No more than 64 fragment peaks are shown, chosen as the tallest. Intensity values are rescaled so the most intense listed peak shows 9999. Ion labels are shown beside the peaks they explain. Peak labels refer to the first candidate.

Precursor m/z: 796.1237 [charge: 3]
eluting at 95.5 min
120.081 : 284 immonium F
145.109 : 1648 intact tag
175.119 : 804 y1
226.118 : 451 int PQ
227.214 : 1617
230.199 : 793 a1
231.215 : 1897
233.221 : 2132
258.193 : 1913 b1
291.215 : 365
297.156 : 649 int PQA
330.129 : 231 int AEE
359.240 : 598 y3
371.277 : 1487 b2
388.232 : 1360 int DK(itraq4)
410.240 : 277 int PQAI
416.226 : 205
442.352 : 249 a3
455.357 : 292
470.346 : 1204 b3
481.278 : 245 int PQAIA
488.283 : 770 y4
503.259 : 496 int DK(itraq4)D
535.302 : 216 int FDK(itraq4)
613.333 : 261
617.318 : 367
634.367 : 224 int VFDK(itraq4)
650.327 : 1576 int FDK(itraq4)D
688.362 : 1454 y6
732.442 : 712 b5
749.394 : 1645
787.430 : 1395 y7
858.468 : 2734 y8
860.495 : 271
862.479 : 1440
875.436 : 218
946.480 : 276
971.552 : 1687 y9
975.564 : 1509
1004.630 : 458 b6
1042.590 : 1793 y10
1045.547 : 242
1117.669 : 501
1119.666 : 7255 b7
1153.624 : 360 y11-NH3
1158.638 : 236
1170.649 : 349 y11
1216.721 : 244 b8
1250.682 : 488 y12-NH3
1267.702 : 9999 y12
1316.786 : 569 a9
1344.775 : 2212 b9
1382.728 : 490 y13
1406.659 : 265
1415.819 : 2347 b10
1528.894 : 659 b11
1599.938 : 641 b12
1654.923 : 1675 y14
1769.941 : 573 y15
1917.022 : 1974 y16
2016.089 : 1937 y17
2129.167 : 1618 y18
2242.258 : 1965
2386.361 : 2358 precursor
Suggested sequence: (itraq4)-LIVFDK(itraq4)DPQAIAVAEELAR
Posterior probability: 0.99
Other possibilities: none close
PTMs: an iTRAQ 4-plex tag on the N-terminus and an iTRAQ 4-plex tag on K6 | Error: -0.8 ppm | Explained intensity: 80% | Backbone bonds with an ion: 16 of 18 | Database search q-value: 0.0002 | Organism: Neisseria gonorrhoeae | Precursor neutral mass: 2385.349 Da

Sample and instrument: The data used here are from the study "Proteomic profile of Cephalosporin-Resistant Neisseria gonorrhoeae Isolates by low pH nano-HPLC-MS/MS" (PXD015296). Sample species: Neisseria gonorrhoeae. Conditions of this sample: material: cells; medium: GC agar; time: 20 h growth; extract: whole-cell lysate, tryptic peptides; itraq channels: reference strain ATCC 49226 (114) and three cephalosporin-resistant clinical isolates (115, 116, 117). Protease used: trypsin. Tandem mass spectra were obtained on Q Exactive.